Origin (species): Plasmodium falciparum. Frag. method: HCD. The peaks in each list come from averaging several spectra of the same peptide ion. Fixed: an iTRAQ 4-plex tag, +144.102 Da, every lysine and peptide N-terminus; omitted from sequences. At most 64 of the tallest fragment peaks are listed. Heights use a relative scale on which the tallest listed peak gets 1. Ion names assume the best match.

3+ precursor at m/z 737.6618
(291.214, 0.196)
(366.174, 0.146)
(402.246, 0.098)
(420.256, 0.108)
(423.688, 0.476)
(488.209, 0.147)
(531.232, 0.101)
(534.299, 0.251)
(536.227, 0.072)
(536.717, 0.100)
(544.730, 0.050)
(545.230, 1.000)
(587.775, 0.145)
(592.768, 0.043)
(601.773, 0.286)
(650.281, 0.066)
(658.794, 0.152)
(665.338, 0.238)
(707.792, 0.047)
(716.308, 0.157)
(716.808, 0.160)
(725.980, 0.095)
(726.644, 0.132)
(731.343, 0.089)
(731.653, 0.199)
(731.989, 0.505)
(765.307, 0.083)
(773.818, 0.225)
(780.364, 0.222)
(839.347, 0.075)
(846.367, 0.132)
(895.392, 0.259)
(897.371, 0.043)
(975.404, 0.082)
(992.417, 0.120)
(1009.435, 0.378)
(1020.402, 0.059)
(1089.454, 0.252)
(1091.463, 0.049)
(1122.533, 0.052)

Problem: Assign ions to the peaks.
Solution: y1 +K = 291.214 | y2 +E = 420.256 | y3 +N = 534.299 | y4 +M = 665.338 | y5 +D = 780.364 | y6 +D = 895.392 | y7 +N = 1009.435 | b5 = 731.343 | b5(2+) = 366.174 | b6 +D = 846.367 | b6(2+) = 423.688 | b7 +E = 975.404 | b7(2+) = 488.209 | b8 +N = 1089.454 | b8(2+) = 545.230 | b9(2+) +I = 601.773 | b10(2+) +N = 658.794 | b11(2+) +D = 716.308 | b12(2+) +D = 773.818 | b13(2+) +M = 839.347 | y2-H2O = 402.246 | y7-NH3 = 992.417 | b8-H2O(2+) = 536.227 | b8-NH3(2+) = 536.717 | b9-H2O(2+) = 592.768 | b10-NH3(2+) = 650.281 | b11-NH3(2+) = 707.792 | b12-NH3(2+) = 765.307 | precursor-H2O(3+) = 731.653 | precursor-NH3(3+) = 731.989 | b11(2+)+i = 716.808

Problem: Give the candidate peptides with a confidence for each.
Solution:
  EREGDDENINDDMNEK	near certain

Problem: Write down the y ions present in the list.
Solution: y1, y2, y3, y4, y5, y6 and y7.